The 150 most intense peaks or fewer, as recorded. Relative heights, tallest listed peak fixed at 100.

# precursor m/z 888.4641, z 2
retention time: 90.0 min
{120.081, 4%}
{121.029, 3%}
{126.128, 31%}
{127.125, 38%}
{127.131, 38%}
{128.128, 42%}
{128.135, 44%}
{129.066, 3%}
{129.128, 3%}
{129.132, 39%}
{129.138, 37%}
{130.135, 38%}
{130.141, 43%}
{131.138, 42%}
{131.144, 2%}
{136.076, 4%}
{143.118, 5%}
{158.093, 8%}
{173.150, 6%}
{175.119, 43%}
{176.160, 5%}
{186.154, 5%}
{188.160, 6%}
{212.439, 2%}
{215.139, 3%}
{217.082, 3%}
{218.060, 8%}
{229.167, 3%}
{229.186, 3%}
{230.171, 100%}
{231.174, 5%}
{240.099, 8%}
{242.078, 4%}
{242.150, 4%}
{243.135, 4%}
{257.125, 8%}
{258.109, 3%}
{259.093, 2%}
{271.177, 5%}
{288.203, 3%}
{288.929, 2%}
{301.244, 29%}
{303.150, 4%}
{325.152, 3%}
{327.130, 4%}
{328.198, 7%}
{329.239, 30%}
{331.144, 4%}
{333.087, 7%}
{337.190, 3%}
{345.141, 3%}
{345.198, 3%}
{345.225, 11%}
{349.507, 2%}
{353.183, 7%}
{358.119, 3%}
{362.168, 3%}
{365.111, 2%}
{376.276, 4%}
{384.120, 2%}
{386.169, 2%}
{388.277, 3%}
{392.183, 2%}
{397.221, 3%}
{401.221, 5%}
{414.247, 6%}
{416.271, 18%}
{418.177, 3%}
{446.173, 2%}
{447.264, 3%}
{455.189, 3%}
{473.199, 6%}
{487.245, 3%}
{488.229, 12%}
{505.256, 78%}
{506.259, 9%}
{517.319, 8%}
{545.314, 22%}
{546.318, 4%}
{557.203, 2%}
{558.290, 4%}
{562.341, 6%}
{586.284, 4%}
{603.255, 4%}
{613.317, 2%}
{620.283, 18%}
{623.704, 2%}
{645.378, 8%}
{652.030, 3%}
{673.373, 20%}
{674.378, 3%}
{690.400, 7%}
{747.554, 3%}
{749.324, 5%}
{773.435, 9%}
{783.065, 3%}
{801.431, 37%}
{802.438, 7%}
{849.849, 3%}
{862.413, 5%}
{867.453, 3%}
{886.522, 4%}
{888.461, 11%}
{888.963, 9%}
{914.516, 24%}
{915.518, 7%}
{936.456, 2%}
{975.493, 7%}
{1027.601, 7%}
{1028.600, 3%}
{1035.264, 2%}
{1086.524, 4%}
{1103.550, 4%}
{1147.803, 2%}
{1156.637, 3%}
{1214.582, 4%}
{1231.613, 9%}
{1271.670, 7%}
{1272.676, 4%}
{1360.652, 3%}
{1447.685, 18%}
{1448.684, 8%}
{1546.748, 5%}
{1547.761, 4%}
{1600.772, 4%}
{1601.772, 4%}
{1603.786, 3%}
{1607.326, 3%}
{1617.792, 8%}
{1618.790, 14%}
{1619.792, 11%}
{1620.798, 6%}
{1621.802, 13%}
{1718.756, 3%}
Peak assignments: 175.119 (y(1) +R) | 288.203 (y(2) +I) | 345.225 (y(3) +G) | 505.256 (y(4) +C[+57.0215]) | 620.283 (y(5) +D) | 749.324 (y(6) +E) | 862.413 (y(7) +L) | 975.493 (y(8) +L) | 1103.550 (y(9) +Q) | 1231.613 (y(10) +Q) | 1360.652 (y(11) +E) | 1447.685 (y(12) +S) | 329.239 (b(1) +[+229.1629]-V) | 416.271 (b(2) +S) | 545.314 (b(3) +E) | 673.373 (b(4) +Q) | 801.431 (b(5) +Q) | 914.516 (b(6) +L) | 1027.601 (b(7) +L) | 1156.637 (b(8) +E) | 1271.670 (b(9) +D) | 158.093 (y(1)-NH3) | 271.177 (y(2)-NH3) | 328.198 (y(3)-NH3) | 487.245 (y(4)-H2O) | 488.229 (y(4)-NH3) | 603.255 (y(5)-NH3) | 1086.524 (y(9)-NH3) | 1214.582 (y(10)-NH3) | 301.244 (a(1)) | 388.277 (a(2)) | 517.319 (a(3)) | 645.378 (a(4)) | 773.435 (a(5)) | 886.522 (a(6)) | 888.461 (prec^2) | 215.139 (internal LE-CO) | 217.082 (internal SE) | 218.060 (internal C[+57.0215]G) | 240.099 (internal EQ-H2O) | 242.150 (internal QL) | 243.135 (internal LE) | 257.125 (internal QQ) | 258.109 (internal EQ) | 327.130 (internal SEQ-H2O) | 331.144 (internal C[+57.0215]GI) | 333.087 (internal DC[+57.0215]G) | 345.141 (internal SEQ) | 386.169 (internal EQQ) | 446.173 (internal DC[+57.0215]GI) | 473.199 (internal SEQQ) | 230.171 (whole tag) | 126.128 (reporter) | 127.125 (reporter) | 127.131 (reporter) | 128.128 (reporter) | 128.135 (reporter) | 129.128 (reporter) | 129.132 (reporter) | 129.138 (reporter) | 130.135 (reporter) | 130.141 (reporter) | 131.138 (reporter) | 131.144 (reporter) | 231.174 (whole tag+i) | 506.259 (y(4)+i) | 546.318 (b(3)+i) | 674.378 (b(4)+i) | 802.438 (b(5)+i) | 888.963 (prec^2+i) | 915.518 (b(6)+i) | 1028.600 (b(7)+i) | 1272.676 (b(9)+i) | 1448.684 (y(12)+i)
Putative peptide: [+229.1629]-VSEQQLLEDC[+57.0215]GIR
Assignment confidence: very strong
Formula: C71[13C]4H127N20[15N]O26S; Monoisotopic mass: 1774.9086 Da; Cleavages seen: 12 of 12; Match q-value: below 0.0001; Order not fixed by the main ion series: none

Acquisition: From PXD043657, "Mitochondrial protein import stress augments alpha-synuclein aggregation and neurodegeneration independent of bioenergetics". Species sampled: Mus musculus. The sample: material: spinal cord, Triton X-100 insoluble fraction; extract: 0.5% Triton X-100 insoluble fraction. Digestion was done with trypsin. Analysis was carried out on Orbitrap Fusion Lumos.